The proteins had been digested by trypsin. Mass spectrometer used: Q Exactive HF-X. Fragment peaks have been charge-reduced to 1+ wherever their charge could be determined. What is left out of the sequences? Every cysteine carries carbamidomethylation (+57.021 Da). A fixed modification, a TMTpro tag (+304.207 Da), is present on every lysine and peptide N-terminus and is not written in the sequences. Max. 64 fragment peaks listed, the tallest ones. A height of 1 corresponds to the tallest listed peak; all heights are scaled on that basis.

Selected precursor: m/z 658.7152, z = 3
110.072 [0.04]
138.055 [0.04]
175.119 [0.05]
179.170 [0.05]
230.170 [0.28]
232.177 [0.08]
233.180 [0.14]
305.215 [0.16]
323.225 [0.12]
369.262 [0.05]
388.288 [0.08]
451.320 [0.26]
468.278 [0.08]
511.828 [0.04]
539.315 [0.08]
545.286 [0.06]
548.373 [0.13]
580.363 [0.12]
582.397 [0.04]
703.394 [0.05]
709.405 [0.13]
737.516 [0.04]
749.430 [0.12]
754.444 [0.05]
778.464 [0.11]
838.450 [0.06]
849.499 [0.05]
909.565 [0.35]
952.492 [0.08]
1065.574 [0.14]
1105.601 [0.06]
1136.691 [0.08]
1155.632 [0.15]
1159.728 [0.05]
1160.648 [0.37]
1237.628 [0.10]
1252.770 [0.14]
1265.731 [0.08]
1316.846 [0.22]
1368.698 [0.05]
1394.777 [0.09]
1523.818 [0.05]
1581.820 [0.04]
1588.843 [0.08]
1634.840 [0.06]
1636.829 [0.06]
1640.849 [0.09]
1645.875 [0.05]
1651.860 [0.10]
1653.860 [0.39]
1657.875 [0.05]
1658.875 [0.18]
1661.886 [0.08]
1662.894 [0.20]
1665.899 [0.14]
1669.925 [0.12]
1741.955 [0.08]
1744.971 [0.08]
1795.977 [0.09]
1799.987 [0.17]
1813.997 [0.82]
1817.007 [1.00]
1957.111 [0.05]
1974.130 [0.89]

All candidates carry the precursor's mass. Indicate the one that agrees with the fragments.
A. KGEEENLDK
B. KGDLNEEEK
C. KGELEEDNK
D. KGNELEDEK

B
Matched fragment ions of the b and y series: 5 for A, 15 for B, 5 for C and 7 for D.

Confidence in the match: 0.99
Fragment annotation: y1 = 451.32, y2 = 580.36, y3 = 709.41, y4 = 838.45, y5 = 952.49, y6 = 1065.57, y8 = 1237.63, b1 = 737.52, b1^2+ = 369.26, b3 = 909.57, b4^2+ = 511.83, b5 = 1136.69, b6 = 1265.73, b7 = 1394.78, b8 = 1523.82, p = 1974.13, tag ion = 305.22